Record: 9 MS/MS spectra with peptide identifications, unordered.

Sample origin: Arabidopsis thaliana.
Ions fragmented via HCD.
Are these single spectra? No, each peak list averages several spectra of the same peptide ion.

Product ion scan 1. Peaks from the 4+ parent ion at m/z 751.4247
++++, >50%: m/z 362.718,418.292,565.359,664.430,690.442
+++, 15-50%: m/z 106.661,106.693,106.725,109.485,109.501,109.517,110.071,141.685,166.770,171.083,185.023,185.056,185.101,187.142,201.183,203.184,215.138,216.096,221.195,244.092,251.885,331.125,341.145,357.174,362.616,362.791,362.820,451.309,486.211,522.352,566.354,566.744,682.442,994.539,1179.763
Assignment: (+304.21)-LFVTNDAATIVNELEIQHPAAK(+304.21) (90%)
PTMs: an iTRAQ 8-plex tag on the N-terminus and an iTRAQ 8-plex tag on K22
Calculated monoisotopic mass: 3001.6698 Da
Marked peaks:
ion	m/z
imm H	110.071
internal TND	331.125
internal NEL	357.174
b1	418.292
y1	451.309
internal NELE	486.211
y2	522.352
b2	565.359
b2+i	566.354
b3	664.430
y4	690.442
b6	994.539

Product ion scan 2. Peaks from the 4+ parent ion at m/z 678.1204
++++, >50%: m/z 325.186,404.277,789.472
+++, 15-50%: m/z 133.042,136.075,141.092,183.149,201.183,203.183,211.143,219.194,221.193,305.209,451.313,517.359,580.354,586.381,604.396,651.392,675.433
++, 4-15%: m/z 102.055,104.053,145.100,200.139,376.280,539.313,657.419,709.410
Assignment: (+304.21)-VLSANPMAPLNIEC(+57.02)LMAEK(+304.21) (90%)
PTMs: an iTRAQ 8-plex tag on the N-terminus, carbamidomethylation on C14 and an iTRAQ 8-plex tag on K19
Calculated monoisotopic mass: 2708.4525 Da
Marked peaks:
ion	m/z
imm E	102.055
imm M	104.053
imm C(cam)	133.042
internal PL-28	183.149
internal PL	211.143
intact tag	305.209
internal PLN	325.186
a1	376.280
b1	404.277
y1	451.313
b2	517.359
y2	580.354
b3-18	586.381
b3	604.396
y3	651.392
b4-18	657.419
b4	675.433
b5	789.472

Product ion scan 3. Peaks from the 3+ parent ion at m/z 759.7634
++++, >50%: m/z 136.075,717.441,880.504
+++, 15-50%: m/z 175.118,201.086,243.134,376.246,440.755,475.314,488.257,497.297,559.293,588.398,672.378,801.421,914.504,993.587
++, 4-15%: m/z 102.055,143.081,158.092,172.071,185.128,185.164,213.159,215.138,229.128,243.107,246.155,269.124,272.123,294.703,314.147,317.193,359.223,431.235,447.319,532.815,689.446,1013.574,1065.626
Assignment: (+304.21)-AVLEYLAAEVLELAGNAAR (99%)
PTMs: an iTRAQ 8-plex tag on the N-terminus
Calculated monoisotopic mass: 2276.2683 Da
Marked peaks:
ion	m/z
imm E	102.055
imm Y	136.075
internal AA	143.081
y1-17	158.092
internal GN	172.071
y1	175.118
internal LA	185.128
internal VL-28	185.164
internal AE	201.086
internal VL	213.159
internal LE-28	215.138
y2-17	229.128
internal AGN	243.107
internal LE	243.134
y2	246.155
internal AAE	272.123
internal AGNA	314.147
y3	317.193
b1	376.246
y4	431.235
a2	447.319
b2	475.314
y5	488.257
y6	559.293
b3	588.398
y7	672.378
a4	689.446
b4	717.441
y8	801.421
b5	880.504
y9	914.504
b6	993.587
y10	1013.574

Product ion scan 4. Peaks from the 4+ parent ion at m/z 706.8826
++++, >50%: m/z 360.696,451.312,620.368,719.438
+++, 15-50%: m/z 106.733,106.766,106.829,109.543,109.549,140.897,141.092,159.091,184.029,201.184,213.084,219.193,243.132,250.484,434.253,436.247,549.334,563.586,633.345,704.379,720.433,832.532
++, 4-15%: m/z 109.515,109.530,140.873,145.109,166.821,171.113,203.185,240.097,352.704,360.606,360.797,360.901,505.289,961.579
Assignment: (+304.21)-MLAVLEQ(+0.98)N(+0.98)ILWVN(+0.98)PDC(+57.02)GLK(+304.21) (90%)
PTMs: an iTRAQ 8-plex tag on the N-terminus, deamidation on Q7, deamidation on N8, deamidation on N13, carbamidomethylation on C16 and an iTRAQ 8-plex tag on K19
Calculated monoisotopic mass: 2823.5012 Da
Marked peaks:
ion	m/z
imm W	159.091
b1	436.247
y1	451.312
b2	549.334
b3	620.368
b4	719.438
b4+i	720.433
b5	832.532
b6	961.579

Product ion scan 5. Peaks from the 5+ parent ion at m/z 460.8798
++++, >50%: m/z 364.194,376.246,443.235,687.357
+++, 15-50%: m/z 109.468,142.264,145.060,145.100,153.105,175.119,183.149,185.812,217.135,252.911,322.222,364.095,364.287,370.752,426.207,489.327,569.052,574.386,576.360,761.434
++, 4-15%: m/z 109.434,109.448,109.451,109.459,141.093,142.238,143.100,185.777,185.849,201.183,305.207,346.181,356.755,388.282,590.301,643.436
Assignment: (+304.21)-ALSGQPPLK(+304.21)LPFPGNR (99%)
PTMs: an iTRAQ 8-plex tag on the N-terminus and an iTRAQ 8-plex tag on K9
Calculated monoisotopic mass: 2299.3626 Da
Marked peaks:
ion	m/z
internal SG	145.060
y1	175.119
intact tag	305.207
y3	346.181
b1	376.246
y4-17	426.207
y4	443.235
b2	489.327
b3	576.360
y5	590.301
internal PLK(+304.21)	643.436
y6	687.357
b5	761.434

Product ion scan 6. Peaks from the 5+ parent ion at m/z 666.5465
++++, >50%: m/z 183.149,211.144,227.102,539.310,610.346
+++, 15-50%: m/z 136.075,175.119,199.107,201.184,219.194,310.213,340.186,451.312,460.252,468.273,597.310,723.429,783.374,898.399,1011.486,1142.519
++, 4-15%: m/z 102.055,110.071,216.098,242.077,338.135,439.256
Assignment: (+304.21)-YAAISQDSGLVPIVEPEIMLDGEHGIDR (90%)
PTMs: an iTRAQ 8-plex tag on the N-terminus
Calculated monoisotopic mass: 3327.6964 Da
Marked peaks:
ion	m/z
imm E	102.055
imm H	110.071
imm Y	136.075
y1	175.119
internal PI-28	183.149
internal EP-28	199.107
internal PI	211.144
internal SQ	216.098
internal EP	227.102
internal LVP	310.213
internal PEI	340.186
internal PIVE	439.256
y4	460.252
b1	468.273
b2	539.310
y5	597.310
b3	610.346
b4	723.429
y7	783.374
y8	898.399
y9	1011.486
y10	1142.519

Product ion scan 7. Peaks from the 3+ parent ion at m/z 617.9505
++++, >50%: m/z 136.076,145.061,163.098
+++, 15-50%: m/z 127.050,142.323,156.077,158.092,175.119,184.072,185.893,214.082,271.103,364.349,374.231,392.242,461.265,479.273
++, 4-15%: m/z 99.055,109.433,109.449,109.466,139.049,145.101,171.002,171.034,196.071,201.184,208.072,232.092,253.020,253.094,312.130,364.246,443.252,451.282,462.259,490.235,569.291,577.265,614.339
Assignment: (+304.21)-SSYGSGSGSGSGSGSGNR (90%)
PTMs: an iTRAQ 8-plex tag on the N-terminus
Calculated monoisotopic mass: 1850.8298 Da
Marked peaks:
ion	m/z
imm Y	136.076
y1-17	158.092
y1	175.119
internal SGS-18	214.082
internal SGS	232.092
a1	364.246
b1	392.242
a2	451.282
b2-18	461.265
b2	479.273
y5	490.235
y6	577.265
a3	614.339

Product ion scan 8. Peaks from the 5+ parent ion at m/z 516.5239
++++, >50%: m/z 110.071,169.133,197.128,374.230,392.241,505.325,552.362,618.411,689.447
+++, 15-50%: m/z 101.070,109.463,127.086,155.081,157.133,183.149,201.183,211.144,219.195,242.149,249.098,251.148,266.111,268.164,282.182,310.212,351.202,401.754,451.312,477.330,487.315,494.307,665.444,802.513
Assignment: (+304.21)-SLLALQGPLAAPVLQHLTK(+304.21) (99%)
PTMs: an iTRAQ 8-plex tag on the N-terminus and an iTRAQ 8-plex tag on K19
Calculated monoisotopic mass: 2577.5832 Da
Marked peaks:
ion	m/z
imm Q	101.070
imm H	110.071
internal GP-28	127.086
internal GP	155.081
internal PV-28	169.133
internal PL-28	183.149
internal PV	197.128
internal PL	211.144
internal LQ	242.149
internal HL	251.148
internal GPL	268.164
internal PLA	282.182
internal PVL	310.212
b1	392.241
y4^2	401.754
y1	451.312
a2	477.330
b2-18	487.315
b2	505.325
y2	552.362
b3	618.411
y3	665.444
b4	689.447
b5	802.513

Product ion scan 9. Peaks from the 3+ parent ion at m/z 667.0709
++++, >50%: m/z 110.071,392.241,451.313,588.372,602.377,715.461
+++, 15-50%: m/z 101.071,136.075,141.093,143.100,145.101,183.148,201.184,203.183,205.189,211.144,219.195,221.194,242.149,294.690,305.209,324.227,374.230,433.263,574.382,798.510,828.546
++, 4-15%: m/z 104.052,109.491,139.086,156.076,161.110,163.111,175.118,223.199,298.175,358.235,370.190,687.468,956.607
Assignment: (+304.21)-SPLLLQMNPIHK(+304.21) (99%)
PTMs: an iTRAQ 8-plex tag on the N-terminus and an iTRAQ 8-plex tag on K12
Calculated monoisotopic mass: 1998.1910 Da
Marked peaks:
ion	m/z
imm Q	101.071
imm M	104.052
imm H	110.071
internal PL-28	183.148
internal PL	211.144
internal LQ	242.149
y2^2	294.690
intact tag	305.209
internal PLL	324.227
b1	392.241
y1	451.313
a3	574.382
y2	588.372
b3	602.377
a4	687.468
b4	715.461
y4	798.510
b5	828.546
b6	956.607